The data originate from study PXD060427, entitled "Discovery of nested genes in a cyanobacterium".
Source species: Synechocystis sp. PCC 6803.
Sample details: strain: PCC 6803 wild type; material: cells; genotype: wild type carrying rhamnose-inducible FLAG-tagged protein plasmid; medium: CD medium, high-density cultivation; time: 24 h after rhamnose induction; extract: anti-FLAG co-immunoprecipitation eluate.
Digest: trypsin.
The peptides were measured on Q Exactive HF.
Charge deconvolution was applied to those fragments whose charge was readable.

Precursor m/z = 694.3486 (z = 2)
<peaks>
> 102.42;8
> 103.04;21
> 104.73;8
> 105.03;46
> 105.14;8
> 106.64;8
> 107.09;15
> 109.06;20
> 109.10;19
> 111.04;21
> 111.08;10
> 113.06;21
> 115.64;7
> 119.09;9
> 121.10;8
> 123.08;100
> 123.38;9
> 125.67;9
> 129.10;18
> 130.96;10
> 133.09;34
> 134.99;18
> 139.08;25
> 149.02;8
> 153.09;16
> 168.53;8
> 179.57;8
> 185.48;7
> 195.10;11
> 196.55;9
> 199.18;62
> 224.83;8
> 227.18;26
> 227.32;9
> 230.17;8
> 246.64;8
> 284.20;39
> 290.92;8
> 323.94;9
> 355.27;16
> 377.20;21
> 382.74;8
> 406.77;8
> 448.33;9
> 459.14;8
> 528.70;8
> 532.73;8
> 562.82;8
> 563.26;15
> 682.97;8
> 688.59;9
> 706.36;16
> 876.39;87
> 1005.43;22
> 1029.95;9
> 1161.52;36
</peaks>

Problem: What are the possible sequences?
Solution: IIGVEPTDADAMR [0.99]

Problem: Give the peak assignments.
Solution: 876.39: y8; 199.18: a2; 284.20: b3; 1161.52: y11; 227.18: b2; 1005.43: y9; 377.20: y3; 563.26: y5

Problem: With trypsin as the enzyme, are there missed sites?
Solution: No missed sites.

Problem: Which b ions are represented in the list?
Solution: b2 and b3.

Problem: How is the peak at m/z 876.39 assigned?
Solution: m/z 876.39 is due to y8, that is, the last 8 residues (PTDADAMR), charge 1+.

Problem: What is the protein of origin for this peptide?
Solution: L-threonine dehydratase (ilvA, P73375), residues 199 to 211.